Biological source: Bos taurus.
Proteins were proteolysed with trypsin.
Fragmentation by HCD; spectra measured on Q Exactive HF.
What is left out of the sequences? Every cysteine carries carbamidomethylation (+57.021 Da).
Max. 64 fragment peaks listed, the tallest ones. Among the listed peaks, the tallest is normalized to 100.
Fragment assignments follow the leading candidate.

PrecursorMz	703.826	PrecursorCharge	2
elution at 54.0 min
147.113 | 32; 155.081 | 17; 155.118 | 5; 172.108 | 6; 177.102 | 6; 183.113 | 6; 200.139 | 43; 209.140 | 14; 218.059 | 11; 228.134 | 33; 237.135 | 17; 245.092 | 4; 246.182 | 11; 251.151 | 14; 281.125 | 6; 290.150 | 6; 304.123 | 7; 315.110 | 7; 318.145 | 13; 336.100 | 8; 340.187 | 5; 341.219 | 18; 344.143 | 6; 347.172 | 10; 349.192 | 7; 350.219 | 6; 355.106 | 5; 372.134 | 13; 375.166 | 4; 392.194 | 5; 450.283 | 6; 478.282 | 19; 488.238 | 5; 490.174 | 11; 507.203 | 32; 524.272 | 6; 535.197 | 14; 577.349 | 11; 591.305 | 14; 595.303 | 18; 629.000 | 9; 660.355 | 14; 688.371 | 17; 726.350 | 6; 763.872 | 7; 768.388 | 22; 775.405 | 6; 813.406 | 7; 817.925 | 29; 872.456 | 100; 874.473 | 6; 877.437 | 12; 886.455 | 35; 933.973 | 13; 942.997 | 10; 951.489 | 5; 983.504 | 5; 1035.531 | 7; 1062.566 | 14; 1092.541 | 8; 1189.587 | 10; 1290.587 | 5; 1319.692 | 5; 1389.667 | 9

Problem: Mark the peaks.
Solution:
147.113 y1 +K
349.192 y3 +AM
688.371 y6 +PLE
775.405 y7 +S
872.456 y8 +P
1035.531 y9 +Y
1092.541 y10 +G
1189.587 y11 +P
595.303 y11 2+
218.059 b2 +CG
315.110 b3 +P
372.134 b4 +G
535.197 b5 +Y
507.203 a5
318.145 int PGY
340.187 int PLE
375.166 int GPGY
524.272 int PSPLE

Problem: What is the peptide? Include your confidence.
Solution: CGPGYPSPLEAMK
Probability correct: 0.99
Alternatives: none found

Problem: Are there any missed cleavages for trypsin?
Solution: No.

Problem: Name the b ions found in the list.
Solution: b2, b3, b4 and b5.